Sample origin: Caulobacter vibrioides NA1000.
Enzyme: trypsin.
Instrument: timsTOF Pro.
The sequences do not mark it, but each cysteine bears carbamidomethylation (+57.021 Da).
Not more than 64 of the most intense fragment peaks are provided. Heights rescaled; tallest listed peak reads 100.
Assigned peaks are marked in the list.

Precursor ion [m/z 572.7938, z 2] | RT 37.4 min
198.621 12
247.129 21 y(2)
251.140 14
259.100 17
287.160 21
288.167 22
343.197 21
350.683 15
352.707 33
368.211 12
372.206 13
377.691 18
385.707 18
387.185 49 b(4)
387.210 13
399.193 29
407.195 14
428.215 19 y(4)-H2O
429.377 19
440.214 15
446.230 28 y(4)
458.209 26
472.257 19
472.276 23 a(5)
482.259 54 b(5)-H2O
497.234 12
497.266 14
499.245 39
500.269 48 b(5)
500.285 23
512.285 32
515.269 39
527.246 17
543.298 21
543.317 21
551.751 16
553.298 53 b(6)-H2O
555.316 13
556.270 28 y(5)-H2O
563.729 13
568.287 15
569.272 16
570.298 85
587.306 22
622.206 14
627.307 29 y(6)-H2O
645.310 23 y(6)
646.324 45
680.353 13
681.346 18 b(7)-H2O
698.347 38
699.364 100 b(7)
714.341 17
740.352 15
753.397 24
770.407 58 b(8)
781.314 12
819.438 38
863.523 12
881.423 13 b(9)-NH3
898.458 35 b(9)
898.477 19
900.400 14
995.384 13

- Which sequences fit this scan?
  SLADIAQAQLD
Conf.: very strong, 99%
Other possibilities: none found